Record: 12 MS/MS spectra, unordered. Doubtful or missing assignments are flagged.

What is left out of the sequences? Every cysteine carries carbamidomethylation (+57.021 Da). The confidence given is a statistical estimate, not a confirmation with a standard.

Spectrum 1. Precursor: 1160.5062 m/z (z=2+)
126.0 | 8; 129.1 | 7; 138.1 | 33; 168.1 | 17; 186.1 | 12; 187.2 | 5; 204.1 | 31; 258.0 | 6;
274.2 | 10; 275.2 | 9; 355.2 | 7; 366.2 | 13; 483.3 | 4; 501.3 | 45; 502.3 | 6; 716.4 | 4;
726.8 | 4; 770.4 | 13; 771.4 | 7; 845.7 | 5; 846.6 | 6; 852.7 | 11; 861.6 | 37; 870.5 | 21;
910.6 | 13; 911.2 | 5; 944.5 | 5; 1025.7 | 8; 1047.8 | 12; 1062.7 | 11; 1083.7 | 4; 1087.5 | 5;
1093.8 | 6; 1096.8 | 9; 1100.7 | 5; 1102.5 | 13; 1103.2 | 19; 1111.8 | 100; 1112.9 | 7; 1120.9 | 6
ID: unknown

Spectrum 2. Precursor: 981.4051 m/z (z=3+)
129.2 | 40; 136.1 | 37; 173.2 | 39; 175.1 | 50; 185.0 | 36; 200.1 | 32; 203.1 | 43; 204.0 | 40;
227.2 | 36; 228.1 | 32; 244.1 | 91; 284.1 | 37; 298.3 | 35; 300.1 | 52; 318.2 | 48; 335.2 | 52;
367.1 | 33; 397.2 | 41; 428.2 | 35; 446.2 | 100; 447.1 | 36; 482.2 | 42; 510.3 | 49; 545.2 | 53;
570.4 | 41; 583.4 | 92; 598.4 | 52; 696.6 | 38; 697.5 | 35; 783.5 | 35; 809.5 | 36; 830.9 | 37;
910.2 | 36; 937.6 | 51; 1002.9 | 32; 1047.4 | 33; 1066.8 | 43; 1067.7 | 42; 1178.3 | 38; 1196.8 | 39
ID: unassigned

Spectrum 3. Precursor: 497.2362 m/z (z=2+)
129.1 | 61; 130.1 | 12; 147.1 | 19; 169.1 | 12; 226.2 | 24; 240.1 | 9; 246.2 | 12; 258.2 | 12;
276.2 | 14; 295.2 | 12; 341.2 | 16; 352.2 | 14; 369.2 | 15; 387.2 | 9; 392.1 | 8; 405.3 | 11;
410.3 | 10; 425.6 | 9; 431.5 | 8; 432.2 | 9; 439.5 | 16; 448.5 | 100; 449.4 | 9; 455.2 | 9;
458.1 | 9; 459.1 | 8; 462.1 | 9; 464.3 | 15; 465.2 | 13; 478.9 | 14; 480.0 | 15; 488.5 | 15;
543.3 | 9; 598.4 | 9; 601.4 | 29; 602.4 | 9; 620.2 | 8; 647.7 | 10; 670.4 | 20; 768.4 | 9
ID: EKS[Phospho]LDPPK
ID confidence: likely
Alternatives: nothing close
Peak assignments: prec-H3PO4^2+ 448.5, y1-H2O 129.1, y2-H2O 226.2, y1 147.1, y3 341.2, prec-H2O^2+ 488.5, b2 258.2, b2-H2O 240.1

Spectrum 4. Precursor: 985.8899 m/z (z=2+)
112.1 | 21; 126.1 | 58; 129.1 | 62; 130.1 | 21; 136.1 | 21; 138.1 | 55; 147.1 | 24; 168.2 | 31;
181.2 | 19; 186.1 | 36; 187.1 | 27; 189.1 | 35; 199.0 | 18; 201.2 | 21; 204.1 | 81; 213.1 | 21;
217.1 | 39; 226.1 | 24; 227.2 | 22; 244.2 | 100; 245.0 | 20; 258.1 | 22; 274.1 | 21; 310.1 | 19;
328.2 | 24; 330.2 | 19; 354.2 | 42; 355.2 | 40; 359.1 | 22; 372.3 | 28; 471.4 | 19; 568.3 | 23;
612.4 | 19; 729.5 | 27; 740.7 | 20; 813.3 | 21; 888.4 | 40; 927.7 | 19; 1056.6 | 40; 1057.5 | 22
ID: none found

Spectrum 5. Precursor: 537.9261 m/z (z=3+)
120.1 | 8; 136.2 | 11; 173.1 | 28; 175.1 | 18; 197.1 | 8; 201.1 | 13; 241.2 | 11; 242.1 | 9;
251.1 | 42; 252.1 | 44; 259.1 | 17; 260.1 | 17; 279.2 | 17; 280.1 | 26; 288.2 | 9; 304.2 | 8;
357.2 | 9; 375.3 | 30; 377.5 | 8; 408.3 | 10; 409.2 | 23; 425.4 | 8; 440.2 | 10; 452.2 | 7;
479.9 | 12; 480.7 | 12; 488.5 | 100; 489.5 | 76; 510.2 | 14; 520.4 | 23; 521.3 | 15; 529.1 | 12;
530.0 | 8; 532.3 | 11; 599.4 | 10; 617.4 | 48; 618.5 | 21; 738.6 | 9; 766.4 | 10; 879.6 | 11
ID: SLSS[Phospho]PTDNLELSLR
ID confidence: likely
Alternatives: SLS[Phospho]SPTDNLELSLR [unlikely]; SLSSPT[Phospho]DNLELSLR [unlikely]
Peak assignments for the first candidate: y4 488.5, y5 617.4, y3 375.3, a2 173.1, y5 isotope 618.5, y1 175.1, b2 201.1, y8^2+ 480.7, prec-H2O^3+ 532.3, y5-H2O 599.4, b3 or y2 288.2, b4-H3PO4 or y3-H2O 357.2

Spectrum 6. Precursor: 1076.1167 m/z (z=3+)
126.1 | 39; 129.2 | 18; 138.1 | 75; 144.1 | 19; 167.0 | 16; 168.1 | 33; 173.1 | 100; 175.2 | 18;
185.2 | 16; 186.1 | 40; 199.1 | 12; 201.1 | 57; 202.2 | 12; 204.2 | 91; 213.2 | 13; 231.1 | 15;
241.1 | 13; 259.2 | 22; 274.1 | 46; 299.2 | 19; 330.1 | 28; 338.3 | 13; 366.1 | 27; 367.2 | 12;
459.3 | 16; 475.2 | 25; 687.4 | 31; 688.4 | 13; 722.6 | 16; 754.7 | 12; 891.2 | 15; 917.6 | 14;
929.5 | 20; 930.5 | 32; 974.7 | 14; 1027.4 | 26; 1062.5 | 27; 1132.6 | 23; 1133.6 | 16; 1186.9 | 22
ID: no confident match

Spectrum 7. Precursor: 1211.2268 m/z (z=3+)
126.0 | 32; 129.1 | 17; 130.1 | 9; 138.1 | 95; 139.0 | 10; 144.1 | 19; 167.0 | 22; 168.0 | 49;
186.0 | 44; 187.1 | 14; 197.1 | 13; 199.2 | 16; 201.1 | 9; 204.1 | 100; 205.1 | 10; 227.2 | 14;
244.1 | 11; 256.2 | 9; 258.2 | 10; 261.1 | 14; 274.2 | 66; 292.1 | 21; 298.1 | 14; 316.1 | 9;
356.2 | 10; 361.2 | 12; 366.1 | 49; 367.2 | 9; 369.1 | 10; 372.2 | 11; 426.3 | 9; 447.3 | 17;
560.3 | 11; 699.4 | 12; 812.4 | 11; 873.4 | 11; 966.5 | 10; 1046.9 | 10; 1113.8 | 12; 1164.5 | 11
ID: no reliable match

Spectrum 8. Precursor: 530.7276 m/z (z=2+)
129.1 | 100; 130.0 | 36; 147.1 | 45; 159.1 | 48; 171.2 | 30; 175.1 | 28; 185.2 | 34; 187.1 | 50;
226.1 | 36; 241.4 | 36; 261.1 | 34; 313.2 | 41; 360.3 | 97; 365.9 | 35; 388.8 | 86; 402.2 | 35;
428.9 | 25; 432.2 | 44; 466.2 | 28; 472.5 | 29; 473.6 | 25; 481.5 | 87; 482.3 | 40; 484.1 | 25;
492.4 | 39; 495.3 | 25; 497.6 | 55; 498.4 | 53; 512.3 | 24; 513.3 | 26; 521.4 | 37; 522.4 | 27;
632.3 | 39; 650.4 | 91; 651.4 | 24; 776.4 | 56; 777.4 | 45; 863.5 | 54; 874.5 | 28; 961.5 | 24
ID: VSGS[Phospho]PSSGFR
ID confidence: probable
Alternatives: VSGSPS[Phospho]SGFR [unlikely]
Modified residues: phosphorylation on S4
Calculated monoisotopic mass: 1059.4386 Da
Peak assignments for the first candidate: y7-H3PO4^2+ 360.3, y6 650.4, y8-H3PO4^2+ 388.8, y8-H3PO4 776.4, y9-H3PO4 863.5, b2 187.1, a2 159.1, b4-H3PO4 313.2, prec-H2O^2+ 521.4, b3-H2O 226.1, y8 874.5, y4 466.2, y1 175.1, y8-H2O^2+ 428.9, y9 961.5, y6 isotope 651.4

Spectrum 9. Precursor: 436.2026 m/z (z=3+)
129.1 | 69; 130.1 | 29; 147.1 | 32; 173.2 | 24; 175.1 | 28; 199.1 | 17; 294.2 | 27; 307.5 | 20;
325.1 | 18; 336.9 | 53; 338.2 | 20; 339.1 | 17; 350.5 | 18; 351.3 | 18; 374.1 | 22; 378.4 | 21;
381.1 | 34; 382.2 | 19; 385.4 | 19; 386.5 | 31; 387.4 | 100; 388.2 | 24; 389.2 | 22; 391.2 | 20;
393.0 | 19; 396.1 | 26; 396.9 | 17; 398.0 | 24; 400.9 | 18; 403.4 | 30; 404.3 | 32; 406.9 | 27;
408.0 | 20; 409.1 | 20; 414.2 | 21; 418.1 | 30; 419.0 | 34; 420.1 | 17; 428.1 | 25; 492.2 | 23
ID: VHHS[Phospho]GSIQSFK
ID confidence: possible
Alternatives: VHHSGS[Phospho]IQSFK [possible]
Peak assignments for the first candidate: y1-H2O 129.1, y3 381.1, y1 147.1, y2 or b6-H3PO4^2+ 294.2, b3 374.1

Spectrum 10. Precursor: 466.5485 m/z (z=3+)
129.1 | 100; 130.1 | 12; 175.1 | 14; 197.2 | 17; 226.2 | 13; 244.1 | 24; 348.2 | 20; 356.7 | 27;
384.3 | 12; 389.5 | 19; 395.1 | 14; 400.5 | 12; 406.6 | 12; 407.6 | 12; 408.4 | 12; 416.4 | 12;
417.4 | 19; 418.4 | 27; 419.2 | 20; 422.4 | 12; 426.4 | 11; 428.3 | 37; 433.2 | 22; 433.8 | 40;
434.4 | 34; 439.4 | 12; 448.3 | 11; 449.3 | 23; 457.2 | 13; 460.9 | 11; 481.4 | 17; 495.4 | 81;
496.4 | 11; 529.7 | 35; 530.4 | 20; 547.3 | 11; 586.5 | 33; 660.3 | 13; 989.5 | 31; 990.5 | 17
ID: KLPS[Phospho]DTEKEDR
ID confidence: likely
Alternatives: KLPSDT[Phospho]EKEDR [unlikely]
Peak assignments for the first candidate: prec-H3PO4^3+ 433.8, y10-H3PO4^2+ 586.5, y8^2+ 530.4, y6^2+ 389.5, b7-H2O^2+ 417.4, y8-H3PO4^2+ or b8-H2O^2+ 481.4, y1 175.1, y5^3+ 226.2, b7^2+ 426.4, prec-H2O^3+ 460.9, y4 547.3

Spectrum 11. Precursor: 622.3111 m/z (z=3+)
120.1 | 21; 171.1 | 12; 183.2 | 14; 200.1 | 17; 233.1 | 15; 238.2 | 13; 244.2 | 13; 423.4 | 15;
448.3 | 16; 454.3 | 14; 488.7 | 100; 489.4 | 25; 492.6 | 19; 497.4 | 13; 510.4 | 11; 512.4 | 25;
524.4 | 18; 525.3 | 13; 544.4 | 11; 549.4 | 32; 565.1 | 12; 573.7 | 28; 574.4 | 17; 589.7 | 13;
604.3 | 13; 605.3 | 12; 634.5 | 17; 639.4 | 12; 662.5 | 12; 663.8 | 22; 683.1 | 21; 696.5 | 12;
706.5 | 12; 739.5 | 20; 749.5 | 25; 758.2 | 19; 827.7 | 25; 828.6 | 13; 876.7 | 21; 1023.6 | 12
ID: no confident match

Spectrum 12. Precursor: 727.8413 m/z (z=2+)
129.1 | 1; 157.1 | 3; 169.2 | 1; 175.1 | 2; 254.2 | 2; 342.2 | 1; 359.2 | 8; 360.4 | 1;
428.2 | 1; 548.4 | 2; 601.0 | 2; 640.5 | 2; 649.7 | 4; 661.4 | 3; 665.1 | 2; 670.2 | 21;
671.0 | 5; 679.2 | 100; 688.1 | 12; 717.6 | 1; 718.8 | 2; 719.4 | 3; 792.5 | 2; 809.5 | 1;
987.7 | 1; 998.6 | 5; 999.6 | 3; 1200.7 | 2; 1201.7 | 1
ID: no peptide assigned

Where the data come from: Taxonomy: Homo sapiens. For these measurements the instrument was Orbitrap Fusion Lumos. Fragments were measured at unit resolution, so match them within 0.5 m/z.